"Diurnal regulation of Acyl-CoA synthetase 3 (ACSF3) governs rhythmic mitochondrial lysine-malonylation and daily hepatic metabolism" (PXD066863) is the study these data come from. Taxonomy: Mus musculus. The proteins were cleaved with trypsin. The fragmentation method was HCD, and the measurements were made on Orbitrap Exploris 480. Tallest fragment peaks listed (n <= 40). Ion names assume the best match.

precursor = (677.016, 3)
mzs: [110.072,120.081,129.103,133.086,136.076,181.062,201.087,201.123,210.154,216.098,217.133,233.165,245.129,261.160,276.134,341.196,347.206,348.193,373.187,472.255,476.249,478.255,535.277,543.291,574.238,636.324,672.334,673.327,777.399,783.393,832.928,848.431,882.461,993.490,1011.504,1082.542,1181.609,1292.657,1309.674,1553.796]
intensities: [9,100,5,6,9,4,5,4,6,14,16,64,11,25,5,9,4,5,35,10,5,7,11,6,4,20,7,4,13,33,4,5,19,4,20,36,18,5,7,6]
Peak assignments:
y2	210.154
y3	341.196
y4	478.255
y5	535.277
y6	636.324
y7	783.393
y8	882.461
y9	1011.504
y10	1082.542
y11	1181.609
y12	1309.674
y14	1553.796
y14 2+	777.399
b2	261.160
b3	348.193
b4	476.249
b7	848.431
y9-H2O	993.490
a2	233.165
int(AE)	201.087
int(LS)	201.123
int(SQ)	216.098
int(PF-CO)	217.133
int(PF)	245.129
int(FQ)	276.134
int(QPF)	373.187
int(PFQV)	472.255
int(PFQVA)	543.291
int(PFQVAE)	672.334
imm H	110.072
imm F	120.081
Best candidate: FLSQPFQVAEVFTGHMGK[Label:13C(6)] [0.99]
Mods: a heavy SILAC label on K18; Calculated mass: 2028.0234 Da; Explained intensity: 92%; Protein: ATP synthase F(1) complex catalytic subunit beta, mitochondrial (Atp5f1b, P56480); Residues: 463-480; Residues whose order the peaks leave open: F1-L2, P5-F6, G17-K18